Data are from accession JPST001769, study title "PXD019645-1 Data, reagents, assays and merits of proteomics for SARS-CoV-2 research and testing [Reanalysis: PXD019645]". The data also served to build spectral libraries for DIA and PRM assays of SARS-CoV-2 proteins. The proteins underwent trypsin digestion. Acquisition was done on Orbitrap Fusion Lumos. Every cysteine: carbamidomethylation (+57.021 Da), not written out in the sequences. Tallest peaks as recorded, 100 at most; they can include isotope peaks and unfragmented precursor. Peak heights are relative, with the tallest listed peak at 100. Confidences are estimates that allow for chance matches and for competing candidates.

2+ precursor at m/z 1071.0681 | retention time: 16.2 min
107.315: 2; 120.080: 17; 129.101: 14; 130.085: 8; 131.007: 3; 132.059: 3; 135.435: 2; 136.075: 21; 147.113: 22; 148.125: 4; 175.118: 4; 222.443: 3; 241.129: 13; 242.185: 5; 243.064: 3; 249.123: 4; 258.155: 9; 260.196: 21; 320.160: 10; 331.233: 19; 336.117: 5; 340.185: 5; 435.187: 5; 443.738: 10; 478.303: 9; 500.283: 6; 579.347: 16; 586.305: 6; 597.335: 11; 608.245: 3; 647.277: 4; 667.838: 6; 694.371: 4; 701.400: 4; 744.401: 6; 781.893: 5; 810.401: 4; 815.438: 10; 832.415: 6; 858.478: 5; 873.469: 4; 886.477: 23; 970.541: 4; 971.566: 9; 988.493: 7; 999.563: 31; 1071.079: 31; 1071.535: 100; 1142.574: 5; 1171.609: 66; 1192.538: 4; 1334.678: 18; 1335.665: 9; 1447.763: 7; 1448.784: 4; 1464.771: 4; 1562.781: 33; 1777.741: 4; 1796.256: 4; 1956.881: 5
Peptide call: TRPLEFAAIGDYLDTFALK (99%)
Error: +0.6 ppm
Matched intensity: 67%
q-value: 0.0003
Residues whose order the peaks leave open: T1-R2, P3-E5, G10-D11
Marked peaks: b11 at 1171.61; b14 at 1562.78; b9 at 999.56; b8 at 886.48; y1 at 147.11; imm Y at 136.08; y2 at 260.20; y3 at 331.23; b12 at 1334.68; imm F at 120.08; y5 at 579.35; y1-H2O at 129.10; b2-NH3 at 241.13; b5 at 597.34; b7 at 815.44; internal TFA at 320.16; b2 at 258.16; y4 at 478.30; a9 at 971.57; y1-NH3 at 130.09; b13 at 1447.76; b11(2+) at 586.31; b6 at 744.40; b9(2+) at 500.28; b15(2+) at 832.42; b12(2+) at 667.84; y10 at 1142.57; internal GDY at 336.12; internal PLE at 340.19; y2-H2O at 242.19; b14(2+) at 781.89; internal DTFA at 435.19; a8 at 858.48; internal TF at 249.12; y6 at 694.37